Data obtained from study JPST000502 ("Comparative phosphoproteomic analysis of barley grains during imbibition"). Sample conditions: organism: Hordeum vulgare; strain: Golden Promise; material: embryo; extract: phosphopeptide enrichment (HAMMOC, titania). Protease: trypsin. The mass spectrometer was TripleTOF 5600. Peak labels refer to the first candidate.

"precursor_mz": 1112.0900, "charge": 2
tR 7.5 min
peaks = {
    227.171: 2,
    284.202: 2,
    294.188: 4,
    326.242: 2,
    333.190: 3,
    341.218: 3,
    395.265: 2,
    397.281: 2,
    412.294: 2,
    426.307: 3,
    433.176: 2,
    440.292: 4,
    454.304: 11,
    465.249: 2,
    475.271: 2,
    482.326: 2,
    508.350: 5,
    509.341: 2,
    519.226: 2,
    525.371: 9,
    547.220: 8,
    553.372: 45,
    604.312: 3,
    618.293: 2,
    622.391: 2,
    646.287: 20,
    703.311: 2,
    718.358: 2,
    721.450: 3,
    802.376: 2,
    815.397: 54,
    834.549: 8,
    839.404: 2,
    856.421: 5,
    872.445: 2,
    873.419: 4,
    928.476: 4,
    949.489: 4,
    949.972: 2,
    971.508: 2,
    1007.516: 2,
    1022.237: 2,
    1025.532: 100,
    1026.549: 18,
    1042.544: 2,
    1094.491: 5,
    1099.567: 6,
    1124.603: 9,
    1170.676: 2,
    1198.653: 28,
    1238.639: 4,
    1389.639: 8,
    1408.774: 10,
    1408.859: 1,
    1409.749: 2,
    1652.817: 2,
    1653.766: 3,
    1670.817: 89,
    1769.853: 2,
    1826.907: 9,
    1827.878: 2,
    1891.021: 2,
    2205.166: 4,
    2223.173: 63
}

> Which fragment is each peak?
333.190 -> y3, 475.271 -> y5, 604.312 -> y6, 718.358 -> y7, 815.397 -> y8, 928.476 -> y9, 1025.532 -> y10, 1124.603 -> y11, 1238.639 -> y12, 1389.639 -> y13, 1670.817 -> y16, 1769.853 -> y17, 1826.907 -> y18, 949.489 -> y19^2, 227.171 -> b2, 326.242 -> b3, 397.281 -> b4, 454.304 -> b5, 553.372 -> b6, 721.450 -> b8, 834.549 -> b9, 1099.567 -> b11, 1198.653 -> b12, 1408.774 -> b14, 1891.021 -> b19, 1007.516 -> y10-H2O, 1652.817 -> y16-H2O, 1653.766 -> y16-NH3, 426.307 -> a5, 2223.173 -> p, 341.218 -> internal LVAG, 433.176 -> internal PALC(+47.98), 547.220 -> internal PALC(+47.98)N, 646.287 -> internal PALC(+47.98)NV

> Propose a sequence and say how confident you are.
LLVAGVPALC(+47.98)NVPIPNEAAGTR - 90%

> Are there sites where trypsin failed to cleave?
It has none.